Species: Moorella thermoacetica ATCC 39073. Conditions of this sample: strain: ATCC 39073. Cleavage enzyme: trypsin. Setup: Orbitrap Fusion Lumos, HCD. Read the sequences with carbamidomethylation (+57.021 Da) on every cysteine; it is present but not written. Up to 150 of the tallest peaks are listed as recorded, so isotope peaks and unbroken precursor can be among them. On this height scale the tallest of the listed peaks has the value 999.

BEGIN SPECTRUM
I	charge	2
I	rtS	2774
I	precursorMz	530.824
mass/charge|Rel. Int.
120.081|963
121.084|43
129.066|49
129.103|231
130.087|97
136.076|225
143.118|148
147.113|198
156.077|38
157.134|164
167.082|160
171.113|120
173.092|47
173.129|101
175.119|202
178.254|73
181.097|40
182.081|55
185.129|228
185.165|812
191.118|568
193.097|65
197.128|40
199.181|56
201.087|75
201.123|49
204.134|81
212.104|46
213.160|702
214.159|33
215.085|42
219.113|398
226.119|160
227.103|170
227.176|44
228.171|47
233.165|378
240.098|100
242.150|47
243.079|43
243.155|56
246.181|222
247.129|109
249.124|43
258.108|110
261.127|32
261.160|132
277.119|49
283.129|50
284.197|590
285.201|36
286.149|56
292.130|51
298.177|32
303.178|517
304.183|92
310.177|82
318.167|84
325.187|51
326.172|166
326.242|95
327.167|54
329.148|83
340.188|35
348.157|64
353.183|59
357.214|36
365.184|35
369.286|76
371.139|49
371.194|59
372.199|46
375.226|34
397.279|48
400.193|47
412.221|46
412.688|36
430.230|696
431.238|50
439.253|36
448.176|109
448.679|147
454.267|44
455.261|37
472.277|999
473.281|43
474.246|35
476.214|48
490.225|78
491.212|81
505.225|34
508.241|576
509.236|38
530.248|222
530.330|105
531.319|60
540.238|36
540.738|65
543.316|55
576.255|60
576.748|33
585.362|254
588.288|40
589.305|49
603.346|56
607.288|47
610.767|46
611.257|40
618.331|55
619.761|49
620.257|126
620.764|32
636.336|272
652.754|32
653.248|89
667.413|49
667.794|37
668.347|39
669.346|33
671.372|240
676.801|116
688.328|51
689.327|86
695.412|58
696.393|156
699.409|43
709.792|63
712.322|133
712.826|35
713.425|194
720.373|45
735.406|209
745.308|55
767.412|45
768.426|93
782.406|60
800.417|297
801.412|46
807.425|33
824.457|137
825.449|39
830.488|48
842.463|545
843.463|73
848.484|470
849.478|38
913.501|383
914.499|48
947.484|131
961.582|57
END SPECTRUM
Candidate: VLLVKPQTY
Confidence in the match: 0.99
Modified residues: none | Formula: C51H85N11O13 | Matched intensity: 19% | Precursor neutral mass: 1059.633 Da | Cleavage: one end was not made by the enzyme
Peak labels:
y1 182.08
y2 283.13
y4 508.24
y5 636.34
y6 735.41
y7 848.48
b2 213.16
b3 326.24
y4-H2O 490.23
y4-NH3 491.21
y5-H2O 618.33
a2 185.17
PQT internal 327.17
KPQT internal 455.26
imm Y 136.08